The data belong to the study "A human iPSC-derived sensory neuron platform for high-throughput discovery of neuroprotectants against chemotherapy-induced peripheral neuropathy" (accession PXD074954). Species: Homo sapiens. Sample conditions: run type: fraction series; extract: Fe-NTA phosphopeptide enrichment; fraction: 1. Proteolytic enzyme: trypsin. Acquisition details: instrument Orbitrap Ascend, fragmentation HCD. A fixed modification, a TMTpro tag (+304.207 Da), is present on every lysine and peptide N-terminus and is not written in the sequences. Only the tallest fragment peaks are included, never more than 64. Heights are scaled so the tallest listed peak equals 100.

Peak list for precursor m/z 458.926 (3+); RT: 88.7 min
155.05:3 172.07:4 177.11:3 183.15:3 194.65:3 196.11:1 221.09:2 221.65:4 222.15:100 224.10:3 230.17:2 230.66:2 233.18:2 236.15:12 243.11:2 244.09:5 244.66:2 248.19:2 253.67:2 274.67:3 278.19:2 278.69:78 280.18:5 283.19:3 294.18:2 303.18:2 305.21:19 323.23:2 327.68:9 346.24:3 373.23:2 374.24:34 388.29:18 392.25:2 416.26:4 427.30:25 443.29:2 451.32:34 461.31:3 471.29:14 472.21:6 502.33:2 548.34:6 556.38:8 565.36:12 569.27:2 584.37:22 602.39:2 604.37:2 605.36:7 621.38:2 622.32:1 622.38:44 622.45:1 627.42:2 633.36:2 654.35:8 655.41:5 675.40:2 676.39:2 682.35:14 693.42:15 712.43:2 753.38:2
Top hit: S(+79.97)PLAGNK
Certainty: 0.99
Molecular formula: C45[13C]14H102N11[15N]4O19P; Matched intensity: 38%; Bond coverage: 6 of 6; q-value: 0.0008; Protein match: Lysine-specific demethylase PHF2 (PHF2, O75151); Residues: 625-631; Order not shown by the fragments: none
Peak assignments: y1+ 451.32, y2+ 565.36, y2++ 283.19, y3+ 622.38, y4+ 693.42, b1+ 472.21, b2+ 569.27, b3+ 682.35, b4+ 753.38, y2-NH3+ 548.34, y2-NH3++ 274.67, y3-NH3+ 605.36, y3-NH3++ 303.18, y4-NH3+ 676.39, b2-H3PO4+ 471.29, b3-H3PO4+ 584.37, b4-H3PO4+ 655.41, b5-H3PO4+ 712.43, a3+ 654.35, int. AGN 243.11, cleaved tag 305.21